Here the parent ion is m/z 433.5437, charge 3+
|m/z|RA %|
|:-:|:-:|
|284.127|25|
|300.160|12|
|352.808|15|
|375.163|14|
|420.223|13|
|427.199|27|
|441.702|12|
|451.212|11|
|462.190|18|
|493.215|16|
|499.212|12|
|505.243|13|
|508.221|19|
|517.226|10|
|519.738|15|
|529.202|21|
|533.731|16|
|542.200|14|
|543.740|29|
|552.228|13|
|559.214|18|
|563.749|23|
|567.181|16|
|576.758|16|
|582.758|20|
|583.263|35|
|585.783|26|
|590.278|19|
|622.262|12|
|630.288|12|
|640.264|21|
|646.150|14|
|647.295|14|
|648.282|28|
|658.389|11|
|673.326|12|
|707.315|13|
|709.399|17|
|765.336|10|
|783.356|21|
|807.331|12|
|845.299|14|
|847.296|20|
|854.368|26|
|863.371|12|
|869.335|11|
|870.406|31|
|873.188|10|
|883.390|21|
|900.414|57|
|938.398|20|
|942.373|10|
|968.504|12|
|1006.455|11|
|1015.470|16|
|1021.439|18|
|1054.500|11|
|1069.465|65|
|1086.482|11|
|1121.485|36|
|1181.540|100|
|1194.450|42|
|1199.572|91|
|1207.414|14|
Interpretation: VIADNVKDWSK with an aluminium ion in place of three protons (+23.958 Da) (unlocalised)
Assignment confidence: strong
Peak assignments: 420.223 y(3), 441.702 y(7)-H2O 2+, 499.212 y(8)-H2O 2+, 508.221 y(8) 2+, 543.740 y(9) 2+, 559.214 y(4), 576.758 b(10) 2+, 883.390 y(7)-NH3, 900.414 y(7), 1069.465 y(9)-NH3, 1086.482 y(9), 1181.540 y(10)-H2O, 1199.572 y(10)

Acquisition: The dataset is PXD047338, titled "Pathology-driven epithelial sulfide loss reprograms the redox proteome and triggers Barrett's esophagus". Organism of origin: Homo sapiens. Sample details: material: esophageal biopsy. Digestion protease: trypsin. What were the spectra measured on? timsTOF Pro 2.